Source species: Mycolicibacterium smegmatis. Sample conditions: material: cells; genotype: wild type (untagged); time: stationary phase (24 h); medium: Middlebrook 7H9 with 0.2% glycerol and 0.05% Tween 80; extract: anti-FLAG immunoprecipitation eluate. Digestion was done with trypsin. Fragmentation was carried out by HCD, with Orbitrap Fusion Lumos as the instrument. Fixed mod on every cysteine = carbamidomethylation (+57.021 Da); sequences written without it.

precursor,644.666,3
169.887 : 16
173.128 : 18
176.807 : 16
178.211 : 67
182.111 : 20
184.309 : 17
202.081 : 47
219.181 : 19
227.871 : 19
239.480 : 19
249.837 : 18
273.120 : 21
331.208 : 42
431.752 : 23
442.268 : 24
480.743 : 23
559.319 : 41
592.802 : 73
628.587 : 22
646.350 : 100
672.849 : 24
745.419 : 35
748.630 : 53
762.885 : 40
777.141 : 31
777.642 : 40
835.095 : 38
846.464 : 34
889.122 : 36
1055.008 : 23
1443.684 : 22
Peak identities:
559.319 y5
646.350 y6 +S
745.419 y7 +V
846.464 y8 +T
202.081 b2 +SN
273.120 b3 +A
1443.684 b15-NH3
ID: SNAPGYQAPTVTVSSSLPR (confidence 90%)
PTMs: none; Chemical formula: C83H134N24O29; Calculated monoisotopic mass: 1930.9749 Da; Intensity explained: 29%; Cleavages seen: 6 of 18; From protein: Probable cytosol aminopeptidase (pepA, A0R069); Position in protein: 4-22; Precursor neutral mass: 1930.976 Da; Stretches of unproven order: S1-N2, P4-V11, S15-R19